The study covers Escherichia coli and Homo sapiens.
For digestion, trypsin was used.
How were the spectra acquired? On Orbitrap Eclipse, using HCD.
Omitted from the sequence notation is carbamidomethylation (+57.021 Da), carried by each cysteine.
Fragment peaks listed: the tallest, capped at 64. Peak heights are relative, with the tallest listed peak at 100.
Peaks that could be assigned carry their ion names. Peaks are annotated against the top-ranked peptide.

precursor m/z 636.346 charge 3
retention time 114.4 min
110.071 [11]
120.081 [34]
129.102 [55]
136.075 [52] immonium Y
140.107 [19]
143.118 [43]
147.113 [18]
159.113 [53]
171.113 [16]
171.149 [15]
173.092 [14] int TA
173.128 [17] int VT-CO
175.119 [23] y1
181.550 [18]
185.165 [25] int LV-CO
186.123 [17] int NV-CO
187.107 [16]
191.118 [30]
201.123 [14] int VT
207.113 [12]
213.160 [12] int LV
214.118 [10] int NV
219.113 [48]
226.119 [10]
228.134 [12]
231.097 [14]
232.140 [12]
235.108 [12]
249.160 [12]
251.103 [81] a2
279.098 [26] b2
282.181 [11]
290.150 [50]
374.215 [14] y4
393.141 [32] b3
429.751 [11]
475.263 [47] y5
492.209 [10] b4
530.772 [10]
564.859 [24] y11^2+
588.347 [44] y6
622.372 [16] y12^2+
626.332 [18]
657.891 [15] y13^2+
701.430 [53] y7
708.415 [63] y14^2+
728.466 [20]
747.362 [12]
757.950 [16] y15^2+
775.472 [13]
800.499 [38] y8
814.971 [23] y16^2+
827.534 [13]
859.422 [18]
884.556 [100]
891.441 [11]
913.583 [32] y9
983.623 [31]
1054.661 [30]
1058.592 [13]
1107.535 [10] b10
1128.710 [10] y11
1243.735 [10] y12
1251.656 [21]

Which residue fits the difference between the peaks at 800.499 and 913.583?
The residue matching the gap of 113.084 is leucine or isoleucine (L/I), residue mass 113.084.

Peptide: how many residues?
Residues: 18.

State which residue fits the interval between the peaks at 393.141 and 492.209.
The residue mass of valine (V) is 99.068, which matches the gap of 99.068.

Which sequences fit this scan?
1) DYNVTAN(deam)SKLVIITAGAR | 0.99

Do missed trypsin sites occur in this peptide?
1 missed: after K9.

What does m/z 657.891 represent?
At m/z 657.891: y13^2+, corresponding to the last 13 residues (ANSKLVIITAGAR), charge 2+.